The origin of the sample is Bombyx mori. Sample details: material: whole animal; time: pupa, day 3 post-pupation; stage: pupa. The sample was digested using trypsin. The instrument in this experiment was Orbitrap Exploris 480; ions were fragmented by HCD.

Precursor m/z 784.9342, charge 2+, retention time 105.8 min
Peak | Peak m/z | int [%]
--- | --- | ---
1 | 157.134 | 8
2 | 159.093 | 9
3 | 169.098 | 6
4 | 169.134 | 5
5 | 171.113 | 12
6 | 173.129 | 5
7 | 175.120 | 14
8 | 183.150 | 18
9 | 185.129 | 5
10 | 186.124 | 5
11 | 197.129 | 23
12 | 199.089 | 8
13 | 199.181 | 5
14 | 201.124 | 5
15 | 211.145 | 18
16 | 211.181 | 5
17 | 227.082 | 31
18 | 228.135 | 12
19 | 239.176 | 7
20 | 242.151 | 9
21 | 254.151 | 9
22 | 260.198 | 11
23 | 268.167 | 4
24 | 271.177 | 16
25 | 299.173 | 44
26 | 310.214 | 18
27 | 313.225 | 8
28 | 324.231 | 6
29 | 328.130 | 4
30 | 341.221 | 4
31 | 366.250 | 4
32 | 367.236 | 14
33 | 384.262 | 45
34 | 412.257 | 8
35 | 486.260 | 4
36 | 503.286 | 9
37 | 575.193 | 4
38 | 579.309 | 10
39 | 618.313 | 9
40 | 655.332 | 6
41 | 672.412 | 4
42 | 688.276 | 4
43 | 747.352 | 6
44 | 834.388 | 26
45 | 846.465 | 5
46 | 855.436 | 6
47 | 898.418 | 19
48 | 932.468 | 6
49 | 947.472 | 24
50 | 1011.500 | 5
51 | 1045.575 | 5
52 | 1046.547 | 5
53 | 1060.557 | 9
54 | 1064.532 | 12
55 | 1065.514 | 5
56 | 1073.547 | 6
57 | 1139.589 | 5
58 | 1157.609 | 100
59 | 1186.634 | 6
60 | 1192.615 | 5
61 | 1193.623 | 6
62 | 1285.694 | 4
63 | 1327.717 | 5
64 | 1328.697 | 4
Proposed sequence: AGLGLPLLSEDQDLK
Estimated probability: 99%
Modified residues: none | Error: +5.2 ppm | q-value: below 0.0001 | Protein: Zinc finger protein-like 1 homolog (101740223, A0A8R2ARF3) | Location: 130-144 | Precursor neutral mass: 1567.854 Da
Peak identities: 1157.609 (y10), 384.262 (a5), 299.173 (b4), 834.388 (y7), 947.472 (y8), 271.177 (a4), 228.135 (internal GLG), 260.198 (y2), 579.309 (y10(2+)), 242.151 (b3), 1060.557 (y9), 503.286 (y4), 618.313 (y5), 412.257 (b5), 747.352 (y6), 324.231 (internal LPL), 655.332 (internal PLLSED), 1139.589 (y10-H2O), 1327.717 (y12), 341.221 (internal GLGL), 268.167 (internal GLP), 486.260 (y4-NH3)